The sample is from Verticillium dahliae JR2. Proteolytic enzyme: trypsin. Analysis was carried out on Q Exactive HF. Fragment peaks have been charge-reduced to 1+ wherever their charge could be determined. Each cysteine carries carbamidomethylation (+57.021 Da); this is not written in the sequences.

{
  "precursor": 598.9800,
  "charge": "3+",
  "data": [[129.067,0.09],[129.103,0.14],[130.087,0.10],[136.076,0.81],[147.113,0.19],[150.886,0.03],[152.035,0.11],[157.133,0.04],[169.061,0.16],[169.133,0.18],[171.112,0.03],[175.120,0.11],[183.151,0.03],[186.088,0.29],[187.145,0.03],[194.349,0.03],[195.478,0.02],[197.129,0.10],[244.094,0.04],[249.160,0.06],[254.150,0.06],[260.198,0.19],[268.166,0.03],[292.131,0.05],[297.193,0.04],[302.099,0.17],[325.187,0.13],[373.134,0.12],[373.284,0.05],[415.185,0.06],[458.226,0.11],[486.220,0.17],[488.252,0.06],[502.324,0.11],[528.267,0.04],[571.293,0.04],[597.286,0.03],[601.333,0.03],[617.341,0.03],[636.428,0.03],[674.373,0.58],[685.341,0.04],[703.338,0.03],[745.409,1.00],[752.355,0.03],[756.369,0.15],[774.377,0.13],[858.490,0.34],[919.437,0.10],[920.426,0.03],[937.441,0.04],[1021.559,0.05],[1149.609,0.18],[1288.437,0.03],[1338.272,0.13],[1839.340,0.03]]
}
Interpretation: GQYTPVGAYLAGDEIIK
Conf.: confident, 99%
Modifications: none
Molecular formula: C82H127N19O26
Error: -1.0 ppm
Explained intensity: 83%
Bond coverage: 12 of 16
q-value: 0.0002
Precursor neutral mass: 1793.918 Da
Residues the ladder does not order: G1-Q2, Y3-V6
Assignments:
129.067	internal GA
129.103	y1-H2O
130.087	y1-NH3
136.076	Imm-Y
147.113	y1
169.061	b2-NH3
169.133	internal PV-CO
186.088	b2
187.145	y3++
197.129	internal PV
244.094	internal AGD
254.150	internal PVG
260.198	y2
292.131	internal QY
302.099	internal GDE
325.187	internal PVGA
373.134	internal AGDE
373.284	y3
415.185	internal GDEI
488.252	internal PVGAY
502.324	y4
601.333	internal PVGAYL
617.341	y5
674.373	y6
685.341	b7-H2O
703.338	b7
745.409	y7
756.369	b8-H2O
774.377	b8
858.490	y8
919.437	b9-H2O
920.426	b9-NH3
937.441	b9
1021.559	y9
1149.609	y11